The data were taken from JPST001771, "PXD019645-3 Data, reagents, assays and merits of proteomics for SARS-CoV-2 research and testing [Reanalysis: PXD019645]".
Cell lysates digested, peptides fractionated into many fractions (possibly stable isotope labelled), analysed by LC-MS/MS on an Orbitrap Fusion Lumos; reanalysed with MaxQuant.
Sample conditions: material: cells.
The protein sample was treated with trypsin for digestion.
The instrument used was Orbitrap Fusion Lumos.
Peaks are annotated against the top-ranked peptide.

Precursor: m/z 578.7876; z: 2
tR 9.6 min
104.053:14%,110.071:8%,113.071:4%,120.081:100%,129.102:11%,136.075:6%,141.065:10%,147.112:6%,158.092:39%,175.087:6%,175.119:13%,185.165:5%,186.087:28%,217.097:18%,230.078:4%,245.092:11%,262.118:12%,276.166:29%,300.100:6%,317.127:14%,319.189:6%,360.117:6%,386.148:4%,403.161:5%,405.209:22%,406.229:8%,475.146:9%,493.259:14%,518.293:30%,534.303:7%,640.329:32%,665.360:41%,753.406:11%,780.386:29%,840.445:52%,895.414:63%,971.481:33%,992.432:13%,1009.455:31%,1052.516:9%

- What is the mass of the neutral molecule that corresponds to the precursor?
  That works out to 1155.561 Da: (m/z − 1.00728) × 2.

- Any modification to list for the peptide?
  No modifications to list.

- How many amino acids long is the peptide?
  Number of residues: 11.

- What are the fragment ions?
  147.11 y1
406.23 y4
493.26 y5
640.33 y6
753.41 y7
840.45 y8
971.48 y9
186.09 b2
317.13 b3
129.10 y1-H2O
300.10 b3-NH3
386.15 b4-H2O
158.09 a2
104.05 immonium M
120.08 immonium F

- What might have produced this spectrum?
  1. NAMSIFSSATK: very strong

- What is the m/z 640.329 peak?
  m/z: 640.329 | Ion: y6 | Description: the last 6 residues (FSSATK), charge 1+

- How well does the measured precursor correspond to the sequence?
  The expected m/z is 578.7870, making the error +1.1 ppm.